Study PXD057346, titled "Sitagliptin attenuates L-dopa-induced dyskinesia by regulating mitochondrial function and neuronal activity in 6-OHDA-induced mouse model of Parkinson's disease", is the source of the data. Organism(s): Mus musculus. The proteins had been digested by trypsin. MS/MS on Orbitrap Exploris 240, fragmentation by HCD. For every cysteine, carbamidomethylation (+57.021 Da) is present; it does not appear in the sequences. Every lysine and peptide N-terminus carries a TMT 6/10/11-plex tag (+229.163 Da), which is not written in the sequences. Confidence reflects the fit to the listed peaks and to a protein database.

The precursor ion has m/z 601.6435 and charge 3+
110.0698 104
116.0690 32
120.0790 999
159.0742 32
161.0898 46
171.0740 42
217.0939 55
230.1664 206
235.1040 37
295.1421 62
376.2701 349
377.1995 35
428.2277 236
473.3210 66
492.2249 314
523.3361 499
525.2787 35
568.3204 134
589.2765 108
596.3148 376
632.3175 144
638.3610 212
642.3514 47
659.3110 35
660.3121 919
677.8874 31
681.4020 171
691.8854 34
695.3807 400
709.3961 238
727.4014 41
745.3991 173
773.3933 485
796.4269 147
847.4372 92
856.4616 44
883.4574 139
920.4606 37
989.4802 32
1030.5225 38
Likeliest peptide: M(+15.99)DPAIFSTGDFK
Conf.: almost certain
Modifications: oxidation on M1 | Chemical formula: C76[13C]8H129N15[15N]2O24S | Precursor error: -13.3 ppm | Protein: Autophagy-related protein 2 homolog B (Atg2b, Q80XK6) | Organism: Mus musculus | Precursor neutral mass: 1801.909 Da | Stretches of unproven order: none
Fragment matches: {"120.0790": "imm F", "159.0742": "internal TG", "217.0939": "internal FS-18", "230.1664": "whole tag", "235.1040": "internal FS", "376.2701": "y1", "377.1995": "b1", "428.2277": "b2-64", "492.2249": "b2", "523.3361": "y2", "525.2787": "b3-64", "589.2765": "b3", "596.3148": "b4-64", "632.3175": "a4", "638.3610": "y3", "660.3121": "b4", "695.3807": "y4", "709.3961": "b5-64", "745.3991": "a5", "773.3933": "b5", "796.4269": "y5", "856.4616": "b6-64", "883.4574": "y6", "920.4606": "b6", "989.4802": "b7-18", "1030.5225": "y7"}